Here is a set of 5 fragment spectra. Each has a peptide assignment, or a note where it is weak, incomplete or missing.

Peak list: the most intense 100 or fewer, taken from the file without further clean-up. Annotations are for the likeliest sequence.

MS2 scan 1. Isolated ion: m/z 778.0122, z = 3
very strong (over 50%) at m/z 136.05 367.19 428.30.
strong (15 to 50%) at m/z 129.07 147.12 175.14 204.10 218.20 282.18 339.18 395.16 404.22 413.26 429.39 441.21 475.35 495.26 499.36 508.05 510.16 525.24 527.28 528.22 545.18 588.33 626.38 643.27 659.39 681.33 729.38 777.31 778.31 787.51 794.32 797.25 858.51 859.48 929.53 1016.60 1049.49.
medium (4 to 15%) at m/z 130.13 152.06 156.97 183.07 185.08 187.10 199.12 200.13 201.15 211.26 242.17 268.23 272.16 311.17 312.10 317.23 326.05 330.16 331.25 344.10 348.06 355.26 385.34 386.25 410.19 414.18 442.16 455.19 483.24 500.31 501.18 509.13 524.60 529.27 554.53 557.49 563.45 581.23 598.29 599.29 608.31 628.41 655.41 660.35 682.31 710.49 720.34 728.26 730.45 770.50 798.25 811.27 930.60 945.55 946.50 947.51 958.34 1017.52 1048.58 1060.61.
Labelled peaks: 147.12 is y1 +K, 204.10 is y2 +G, 317.23 is y3 +L, 404.22 is y4 +S, 475.35 is y5 +A, 588.33 is y6 +L, 659.39 is y7 +A, 787.51 is y8 +Q, 858.51 is y9 +A, 945.55 is y10 +S, 1060.61 is y11 +D, 326.05 is b3 +TS[Phospho]G, 413.26 is b4 +S, 528.22 is b5 +D, 643.27 is b6 +D, 797.25 is b8 +PG, 929.53 is b19^2, 129.07 is y1-H2O, 187.10 is y2-NH3, 770.50 is y8-NH3, 510.16 is b5-H2O, 545.18 is b6-H3PO4, 414.18 is b4+i, 529.27 is b5+i, 660.35 is y7+i, 798.25 is b8+i, 859.48 is y9+i, 946.50 is y10+i
Proposed sequence: TS[Phospho]GSDDPGLSSSTDSAQALASLGK (weak); alternatively T[Phospho]SGSDDPGLSSSTDSAQALASLGK (very weak); alternatively TSGS[Phospho]DDPGLSSSTDSAQALASLGK (very weak)
Positional isomers that this scan does not fully resolve.

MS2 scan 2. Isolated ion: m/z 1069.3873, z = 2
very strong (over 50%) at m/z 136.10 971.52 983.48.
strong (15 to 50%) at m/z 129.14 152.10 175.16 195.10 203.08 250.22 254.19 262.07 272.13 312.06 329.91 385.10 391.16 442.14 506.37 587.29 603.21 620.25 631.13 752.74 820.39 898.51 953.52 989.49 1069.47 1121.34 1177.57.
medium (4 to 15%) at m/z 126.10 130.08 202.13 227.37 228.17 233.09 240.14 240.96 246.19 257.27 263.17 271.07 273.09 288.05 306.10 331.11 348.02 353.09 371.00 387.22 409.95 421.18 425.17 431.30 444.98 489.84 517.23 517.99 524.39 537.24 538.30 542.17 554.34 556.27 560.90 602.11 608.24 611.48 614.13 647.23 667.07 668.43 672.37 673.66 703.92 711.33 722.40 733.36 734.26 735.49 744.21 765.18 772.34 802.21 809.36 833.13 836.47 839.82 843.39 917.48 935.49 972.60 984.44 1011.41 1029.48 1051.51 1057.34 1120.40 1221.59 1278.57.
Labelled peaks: 175.16 is y1 +R, 262.07 is y2 +S, 391.16 is y3 +E, 506.37 is y4 +D, 620.25 is y5 +N, 733.36 is y6 +I, 820.39 is y7 +S, 983.48 is y8 +Y, 1120.40 is y9 +H, 560.90 is y9^2, 1177.57 is y10 +G, 1278.57 is y11 +T, 203.08 is b2 +DS, 603.21 is y5-NH3, 387.22 is b4-H3PO4, 647.23 is b6-H3PO4, 1057.34 is b10-H3PO4, 136.10 is Imm-Y, 984.44 is y8+i
Proposed sequence: DSDS[Phospho]MEDTGHYSINDESR (moderate); alternatively DS[Phospho]DSMEDTGHYSINDESR (very weak)
Positional isomers that this scan does not fully resolve.

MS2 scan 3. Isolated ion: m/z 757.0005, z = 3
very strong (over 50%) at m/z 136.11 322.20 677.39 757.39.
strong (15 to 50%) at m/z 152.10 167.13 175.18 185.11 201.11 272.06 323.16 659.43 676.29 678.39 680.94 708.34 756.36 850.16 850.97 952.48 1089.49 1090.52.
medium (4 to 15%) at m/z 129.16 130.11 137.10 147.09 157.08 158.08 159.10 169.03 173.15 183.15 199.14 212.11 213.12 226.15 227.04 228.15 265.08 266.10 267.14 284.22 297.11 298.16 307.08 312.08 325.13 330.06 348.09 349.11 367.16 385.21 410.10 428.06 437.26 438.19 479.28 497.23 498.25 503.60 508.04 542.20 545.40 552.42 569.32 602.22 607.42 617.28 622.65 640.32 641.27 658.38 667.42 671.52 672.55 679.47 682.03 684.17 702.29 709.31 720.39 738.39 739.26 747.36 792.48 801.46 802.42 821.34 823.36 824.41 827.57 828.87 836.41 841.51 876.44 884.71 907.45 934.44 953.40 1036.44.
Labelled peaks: none
Proposed sequence: no peptide assigned

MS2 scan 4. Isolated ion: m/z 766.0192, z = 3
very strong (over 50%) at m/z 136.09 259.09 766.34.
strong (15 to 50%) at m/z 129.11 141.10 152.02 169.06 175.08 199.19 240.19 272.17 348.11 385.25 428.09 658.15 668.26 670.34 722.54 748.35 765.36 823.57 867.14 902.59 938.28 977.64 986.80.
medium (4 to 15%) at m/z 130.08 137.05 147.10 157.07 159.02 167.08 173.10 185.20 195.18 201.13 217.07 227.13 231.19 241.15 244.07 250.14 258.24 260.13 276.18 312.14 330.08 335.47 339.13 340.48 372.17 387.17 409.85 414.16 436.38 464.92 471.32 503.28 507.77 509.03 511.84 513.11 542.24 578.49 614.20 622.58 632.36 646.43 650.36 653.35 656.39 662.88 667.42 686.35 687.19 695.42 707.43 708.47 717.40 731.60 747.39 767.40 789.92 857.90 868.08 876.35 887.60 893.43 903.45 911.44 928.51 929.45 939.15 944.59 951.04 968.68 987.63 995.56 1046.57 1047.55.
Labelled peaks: 175.08 is y1 +R, 385.25 is y3 +PI, 670.34 is y5 +RE, 986.80 is y19^2, 227.13 is b2 +LL, 157.07 is y1-H2O, 653.35 is y5-NH3, 867.14 is y17-H3PO4^2, 902.59 is y18-H3PO4^2, 707.43 is b16-H3PO4^2, 199.19 is a2
Proposed sequence: LLPAASSDAES[Phospho]GTGSSDREPIR (weak); alternatively LLPAASSDAESGTGS[Phospho]SDREPIR (very weak); alternatively LLPAASSDAESGTGSS[Phospho]DREPIR (very weak); alternatively LLPAASSDAESGT[Phospho]GSSDREPIR (very weak)
Positional isomers that this scan does not fully resolve.

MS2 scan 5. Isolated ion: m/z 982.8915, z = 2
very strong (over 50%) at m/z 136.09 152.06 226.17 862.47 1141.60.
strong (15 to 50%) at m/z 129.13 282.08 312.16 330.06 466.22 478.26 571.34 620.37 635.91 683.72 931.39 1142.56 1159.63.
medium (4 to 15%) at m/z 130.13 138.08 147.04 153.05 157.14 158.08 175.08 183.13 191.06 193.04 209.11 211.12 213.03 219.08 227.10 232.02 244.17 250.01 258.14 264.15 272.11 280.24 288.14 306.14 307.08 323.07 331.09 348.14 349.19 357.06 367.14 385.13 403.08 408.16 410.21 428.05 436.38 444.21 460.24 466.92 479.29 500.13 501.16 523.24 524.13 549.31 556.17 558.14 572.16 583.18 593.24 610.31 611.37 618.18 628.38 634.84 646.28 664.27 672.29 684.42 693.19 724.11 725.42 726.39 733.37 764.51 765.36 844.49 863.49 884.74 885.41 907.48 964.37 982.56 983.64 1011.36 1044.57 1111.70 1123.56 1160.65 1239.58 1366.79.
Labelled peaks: 175.08 is y1 +R, 478.26 is y4 +ESS, 593.24 is y5 +D, 664.27 is y6 +A, 765.36 is y7 +T, 862.47 is y8 +P, 1142.56 is y10 +LS[Phospho], 1239.58 is y11 +P, 620.37 is y11^2, 219.08 is b2 +SM, 501.16 is b4 +S[Phospho]D, 726.39 is b6 +PK, 157.14 is y1-H2O, 158.08 is y1-NH3, 244.17 is y2-H2O, 460.24 is y4-H2O, 646.28 is y6-H2O, 844.49 is y8-H2O, 931.39 is y9-H3PO4, 1011.36 is y9-H2O, 1044.57 is y10-H3PO4, 1141.60 is y11-H3PO4, 571.34 is y11-H3PO4^2, 1366.79 is y13-H3PO4, 288.14 is b3-H3PO4, 403.08 is b4-H3PO4, 500.13 is b5-H3PO4, 628.38 is b6-H3PO4, 725.42 is b7-H3PO4, 191.06 is a2, 479.29 is y4+i, 863.49 is y8+i
Proposed sequence: SMS[Phospho]DPKPLS[Phospho]PTADESSR (strong); alternatively S[Phospho]MSDPKPLS[Phospho]PTADESSR (very weak)
Positional isomers that this scan does not fully resolve.
Calculated monoisotopic mass: 1963.7636 Da | Mass error: +2.5 ppm

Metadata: The biological source of the sample is Mus musculus. The spectra were recorded on Orbitrap Fusion Lumos. MS2 resolution: low (0.5 m/z tolerance).